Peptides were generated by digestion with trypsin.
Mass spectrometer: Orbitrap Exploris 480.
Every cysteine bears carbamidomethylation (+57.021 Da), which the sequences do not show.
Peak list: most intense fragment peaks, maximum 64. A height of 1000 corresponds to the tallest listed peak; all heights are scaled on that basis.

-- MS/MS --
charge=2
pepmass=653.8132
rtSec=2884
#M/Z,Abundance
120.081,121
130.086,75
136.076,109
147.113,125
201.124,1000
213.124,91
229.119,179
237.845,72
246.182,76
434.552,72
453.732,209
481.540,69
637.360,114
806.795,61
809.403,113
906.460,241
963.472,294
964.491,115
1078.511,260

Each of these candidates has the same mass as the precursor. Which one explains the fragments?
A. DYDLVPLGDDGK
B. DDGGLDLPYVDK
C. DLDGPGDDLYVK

Answer: C, DLDGPGDDLYVK.

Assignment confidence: almost certain
Marked peaks: y1-NH3 at 130.086; Y immonium at 136.076; y1 at 147.113; a2 at 201.124; b2 at 229.119; y2 at 246.182; y8^2 at 453.732; y5 at 637.360; y7 at 809.403; y8 at 906.460; y9 at 963.472; y10 at 1078.511